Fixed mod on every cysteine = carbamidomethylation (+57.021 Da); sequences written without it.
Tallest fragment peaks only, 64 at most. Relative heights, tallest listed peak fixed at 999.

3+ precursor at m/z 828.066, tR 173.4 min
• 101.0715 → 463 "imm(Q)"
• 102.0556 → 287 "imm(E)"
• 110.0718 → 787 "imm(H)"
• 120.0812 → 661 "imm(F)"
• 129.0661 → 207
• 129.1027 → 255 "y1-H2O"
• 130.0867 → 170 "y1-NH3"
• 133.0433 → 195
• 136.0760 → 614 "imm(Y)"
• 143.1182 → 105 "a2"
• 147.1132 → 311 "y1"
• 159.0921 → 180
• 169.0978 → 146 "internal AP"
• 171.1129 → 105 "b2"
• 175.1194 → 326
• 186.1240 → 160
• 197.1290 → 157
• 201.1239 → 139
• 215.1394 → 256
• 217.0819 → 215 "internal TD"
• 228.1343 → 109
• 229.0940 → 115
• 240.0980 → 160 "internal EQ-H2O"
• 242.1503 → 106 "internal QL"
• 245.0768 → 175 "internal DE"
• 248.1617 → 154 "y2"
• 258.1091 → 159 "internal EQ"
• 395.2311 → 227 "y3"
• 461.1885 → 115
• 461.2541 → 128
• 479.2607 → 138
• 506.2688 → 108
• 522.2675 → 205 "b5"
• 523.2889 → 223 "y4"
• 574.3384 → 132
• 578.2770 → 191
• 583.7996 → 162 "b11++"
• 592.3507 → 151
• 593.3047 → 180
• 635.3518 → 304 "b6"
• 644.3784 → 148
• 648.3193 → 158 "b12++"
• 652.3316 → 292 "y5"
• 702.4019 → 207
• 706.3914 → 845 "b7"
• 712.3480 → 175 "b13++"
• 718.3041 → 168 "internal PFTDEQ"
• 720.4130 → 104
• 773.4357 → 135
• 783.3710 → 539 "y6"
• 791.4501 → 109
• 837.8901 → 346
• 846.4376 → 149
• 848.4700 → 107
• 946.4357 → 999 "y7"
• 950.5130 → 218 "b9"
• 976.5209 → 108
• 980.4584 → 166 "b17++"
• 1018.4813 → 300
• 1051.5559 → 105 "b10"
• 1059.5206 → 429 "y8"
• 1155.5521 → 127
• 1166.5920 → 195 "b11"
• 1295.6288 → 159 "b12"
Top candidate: IGDVHLAPFTDEQLYMEQFTK
ID confidence: probable
Modified residues: none | Molecular formula: C113H168N26O35S | Calculated mass: 2481.1886 Da | Intensity explained: 68% | Cleavages seen: 16 of 20 | Peptide ends: one end was not made by the enzyme

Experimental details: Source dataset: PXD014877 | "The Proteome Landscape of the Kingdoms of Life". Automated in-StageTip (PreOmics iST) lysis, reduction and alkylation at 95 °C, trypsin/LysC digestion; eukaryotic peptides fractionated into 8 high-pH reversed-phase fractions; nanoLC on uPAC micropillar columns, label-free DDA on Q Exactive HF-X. Protease for the digest: trypsin. For these spectra the fragmentation method was HCD.